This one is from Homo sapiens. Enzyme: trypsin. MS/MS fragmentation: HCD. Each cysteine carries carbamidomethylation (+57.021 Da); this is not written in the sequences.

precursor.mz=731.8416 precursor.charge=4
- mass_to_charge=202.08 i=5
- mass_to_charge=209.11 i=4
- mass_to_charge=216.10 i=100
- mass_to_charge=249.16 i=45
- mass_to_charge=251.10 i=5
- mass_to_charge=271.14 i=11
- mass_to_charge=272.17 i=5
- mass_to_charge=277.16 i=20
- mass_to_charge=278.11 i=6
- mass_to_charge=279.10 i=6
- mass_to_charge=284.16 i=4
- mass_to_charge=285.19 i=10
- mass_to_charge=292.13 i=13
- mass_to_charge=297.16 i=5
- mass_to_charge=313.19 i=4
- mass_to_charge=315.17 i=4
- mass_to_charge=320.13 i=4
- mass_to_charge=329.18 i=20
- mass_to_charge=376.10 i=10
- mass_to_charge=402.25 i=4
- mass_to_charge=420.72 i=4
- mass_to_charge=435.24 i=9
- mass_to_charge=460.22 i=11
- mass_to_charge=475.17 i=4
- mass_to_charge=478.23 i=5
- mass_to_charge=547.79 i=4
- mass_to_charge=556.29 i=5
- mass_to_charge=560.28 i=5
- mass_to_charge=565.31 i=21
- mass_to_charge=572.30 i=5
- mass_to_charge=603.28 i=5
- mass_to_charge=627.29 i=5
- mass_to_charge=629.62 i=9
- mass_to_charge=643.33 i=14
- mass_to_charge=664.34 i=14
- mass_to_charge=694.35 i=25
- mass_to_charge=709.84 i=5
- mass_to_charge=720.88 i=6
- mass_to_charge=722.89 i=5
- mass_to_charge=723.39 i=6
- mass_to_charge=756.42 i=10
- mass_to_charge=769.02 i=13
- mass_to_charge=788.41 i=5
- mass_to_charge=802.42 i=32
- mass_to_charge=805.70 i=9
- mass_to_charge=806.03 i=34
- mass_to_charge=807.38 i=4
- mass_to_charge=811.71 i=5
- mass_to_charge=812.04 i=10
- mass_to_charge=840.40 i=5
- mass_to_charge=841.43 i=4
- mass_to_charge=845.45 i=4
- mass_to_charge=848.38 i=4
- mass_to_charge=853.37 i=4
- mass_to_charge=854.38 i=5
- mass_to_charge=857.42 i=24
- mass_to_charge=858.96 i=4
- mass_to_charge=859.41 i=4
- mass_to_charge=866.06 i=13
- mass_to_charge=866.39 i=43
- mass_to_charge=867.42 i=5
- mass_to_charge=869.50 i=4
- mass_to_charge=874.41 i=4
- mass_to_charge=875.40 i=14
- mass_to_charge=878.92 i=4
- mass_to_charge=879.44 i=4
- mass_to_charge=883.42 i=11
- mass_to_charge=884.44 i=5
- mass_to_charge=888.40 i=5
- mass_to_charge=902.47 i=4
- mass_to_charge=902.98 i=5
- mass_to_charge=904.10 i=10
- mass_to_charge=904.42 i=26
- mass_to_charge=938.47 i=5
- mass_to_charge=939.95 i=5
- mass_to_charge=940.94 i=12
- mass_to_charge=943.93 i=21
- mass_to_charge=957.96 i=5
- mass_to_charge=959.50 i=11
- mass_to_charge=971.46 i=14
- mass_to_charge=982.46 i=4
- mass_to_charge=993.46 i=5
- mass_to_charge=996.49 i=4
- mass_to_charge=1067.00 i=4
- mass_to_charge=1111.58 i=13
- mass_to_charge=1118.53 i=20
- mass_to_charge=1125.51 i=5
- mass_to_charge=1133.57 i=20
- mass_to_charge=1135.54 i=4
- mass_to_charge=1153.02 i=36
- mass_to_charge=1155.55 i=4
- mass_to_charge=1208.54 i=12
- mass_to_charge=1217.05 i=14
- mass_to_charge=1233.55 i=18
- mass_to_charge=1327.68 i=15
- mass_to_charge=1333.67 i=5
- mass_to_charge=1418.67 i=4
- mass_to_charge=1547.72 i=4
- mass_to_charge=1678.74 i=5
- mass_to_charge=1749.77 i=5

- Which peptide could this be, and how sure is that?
    SQLYQGDFVHAMEGKDFNYEYVQR, probability 0.99

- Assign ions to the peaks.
  216.10: b_2
249.16: internal LY-CO
866.39: y_14-H2O++
1153.02: y_19++
694.35: y_5
857.42: y_6
943.93: y_15++
565.31: y_4
329.18: b_3
277.16: internal LY
1118.53: y_8
1233.55: y_9
971.46: y_7
1217.05: y_20++
875.40: y_14++
866.06: y_21+++
292.13: internal YQ
769.02: y_19+++
1208.54: y_20-NH3++
812.04: y_20+++ isotope
629.62: y_15+++
278.11: internal NY
840.40: y_6-NH3
1749.77: y_14
1678.74: y_13
297.16: internal EGK-H2O
709.84: y_11++
811.71: y_20+++
993.46: y_16++
603.28: b_5-NH3
402.25: y_3
315.17: internal EGK
1418.67: y_11
1067.00: y_17++
320.13: internal GDF
1547.72: y_12
209.11: internal HA